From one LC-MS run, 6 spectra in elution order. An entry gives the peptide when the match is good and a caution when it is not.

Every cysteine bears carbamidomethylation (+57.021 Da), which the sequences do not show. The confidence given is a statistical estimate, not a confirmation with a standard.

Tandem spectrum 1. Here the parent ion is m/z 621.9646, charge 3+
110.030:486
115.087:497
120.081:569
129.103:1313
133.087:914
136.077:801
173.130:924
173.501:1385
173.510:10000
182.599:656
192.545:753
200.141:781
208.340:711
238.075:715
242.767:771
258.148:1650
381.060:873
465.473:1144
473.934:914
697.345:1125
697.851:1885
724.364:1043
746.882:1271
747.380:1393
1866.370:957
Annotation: no assignments
First choice: not identified

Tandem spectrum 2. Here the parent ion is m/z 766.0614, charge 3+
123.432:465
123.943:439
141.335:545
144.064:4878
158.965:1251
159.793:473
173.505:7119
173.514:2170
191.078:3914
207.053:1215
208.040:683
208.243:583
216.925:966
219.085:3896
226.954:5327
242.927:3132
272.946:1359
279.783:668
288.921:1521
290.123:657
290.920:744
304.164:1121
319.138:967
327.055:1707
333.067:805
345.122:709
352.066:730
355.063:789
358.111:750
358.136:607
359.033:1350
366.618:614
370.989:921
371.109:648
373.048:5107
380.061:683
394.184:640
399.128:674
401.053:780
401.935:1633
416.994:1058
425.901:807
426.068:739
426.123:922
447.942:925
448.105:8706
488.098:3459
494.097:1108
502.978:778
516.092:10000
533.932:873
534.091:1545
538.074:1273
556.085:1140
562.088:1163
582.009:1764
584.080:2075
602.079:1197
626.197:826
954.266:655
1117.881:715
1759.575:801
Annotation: no assignments
First choice: unassigned

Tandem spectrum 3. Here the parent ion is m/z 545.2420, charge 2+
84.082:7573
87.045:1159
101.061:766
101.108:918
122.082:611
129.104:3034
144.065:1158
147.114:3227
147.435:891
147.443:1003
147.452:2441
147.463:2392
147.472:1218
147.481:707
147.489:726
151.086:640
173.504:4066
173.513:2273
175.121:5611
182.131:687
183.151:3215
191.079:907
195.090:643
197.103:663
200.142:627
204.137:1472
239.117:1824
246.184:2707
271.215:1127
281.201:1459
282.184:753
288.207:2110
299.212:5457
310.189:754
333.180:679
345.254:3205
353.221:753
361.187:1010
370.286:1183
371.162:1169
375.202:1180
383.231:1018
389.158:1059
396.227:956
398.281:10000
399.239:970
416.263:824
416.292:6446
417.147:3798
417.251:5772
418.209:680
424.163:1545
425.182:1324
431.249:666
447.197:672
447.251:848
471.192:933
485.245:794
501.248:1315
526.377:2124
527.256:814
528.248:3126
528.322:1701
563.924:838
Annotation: no assignments
First choice: no confident match

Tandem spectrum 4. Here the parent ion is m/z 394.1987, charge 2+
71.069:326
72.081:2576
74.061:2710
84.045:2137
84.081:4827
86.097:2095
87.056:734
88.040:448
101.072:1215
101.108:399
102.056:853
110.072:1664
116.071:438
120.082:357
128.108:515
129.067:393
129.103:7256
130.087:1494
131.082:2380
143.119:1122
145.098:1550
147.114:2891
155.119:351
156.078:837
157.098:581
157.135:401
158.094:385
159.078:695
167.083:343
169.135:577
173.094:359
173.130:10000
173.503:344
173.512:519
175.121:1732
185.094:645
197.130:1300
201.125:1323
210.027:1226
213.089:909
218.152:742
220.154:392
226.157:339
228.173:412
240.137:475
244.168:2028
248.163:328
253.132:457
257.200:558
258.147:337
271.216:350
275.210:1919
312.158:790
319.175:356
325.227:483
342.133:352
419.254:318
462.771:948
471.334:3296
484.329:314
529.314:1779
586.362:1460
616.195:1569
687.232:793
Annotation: no assignments
First choice: unassigned

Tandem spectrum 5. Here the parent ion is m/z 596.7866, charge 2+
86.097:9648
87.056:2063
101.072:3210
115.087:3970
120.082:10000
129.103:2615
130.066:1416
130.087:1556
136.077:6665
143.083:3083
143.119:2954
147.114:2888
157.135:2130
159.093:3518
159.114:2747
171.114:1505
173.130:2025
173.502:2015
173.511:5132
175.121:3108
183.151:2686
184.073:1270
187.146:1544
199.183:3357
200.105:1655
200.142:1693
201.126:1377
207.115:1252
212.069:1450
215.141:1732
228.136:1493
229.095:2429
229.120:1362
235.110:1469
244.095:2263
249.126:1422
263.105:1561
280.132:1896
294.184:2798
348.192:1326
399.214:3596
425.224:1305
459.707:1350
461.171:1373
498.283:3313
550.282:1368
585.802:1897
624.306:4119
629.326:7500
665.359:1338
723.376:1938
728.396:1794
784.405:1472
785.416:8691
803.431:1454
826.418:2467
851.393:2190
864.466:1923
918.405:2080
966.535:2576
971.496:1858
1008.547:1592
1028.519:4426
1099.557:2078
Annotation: no assignments
First choice: unknown

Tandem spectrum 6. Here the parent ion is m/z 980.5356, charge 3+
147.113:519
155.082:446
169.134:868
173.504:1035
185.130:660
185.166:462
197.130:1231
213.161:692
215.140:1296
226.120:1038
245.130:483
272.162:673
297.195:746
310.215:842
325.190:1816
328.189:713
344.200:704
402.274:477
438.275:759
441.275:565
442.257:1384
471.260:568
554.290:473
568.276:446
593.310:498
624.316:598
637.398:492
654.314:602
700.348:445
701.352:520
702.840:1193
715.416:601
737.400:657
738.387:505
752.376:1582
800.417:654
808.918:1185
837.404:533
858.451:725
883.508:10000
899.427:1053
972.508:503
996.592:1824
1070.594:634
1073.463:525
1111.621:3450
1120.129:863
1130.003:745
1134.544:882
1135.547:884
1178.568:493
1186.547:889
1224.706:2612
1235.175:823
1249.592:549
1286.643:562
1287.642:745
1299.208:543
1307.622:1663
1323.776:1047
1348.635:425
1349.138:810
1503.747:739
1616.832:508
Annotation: no assignments
First choice: not identified

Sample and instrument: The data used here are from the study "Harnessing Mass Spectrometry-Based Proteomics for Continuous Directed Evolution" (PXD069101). The sample was obtained from Saccharomyces cerevisiae. Yeast OrthoRep populations carrying the Arabidopsis methionine synthases AtMS1 or AtMS2 were continuously evolved under rising selenomethionine in methionine-free medium. Label-free untargeted proteomics compared evolved with unevolved (starter) populations of each enzyme to assess target enzyme abundance and host methionine metabolic adaptation. Experimental condition: method: nano C18 LC, Orbitrap Fusion DDA, label-free. Digest: trypsin. Peptides were fragmented with HCD.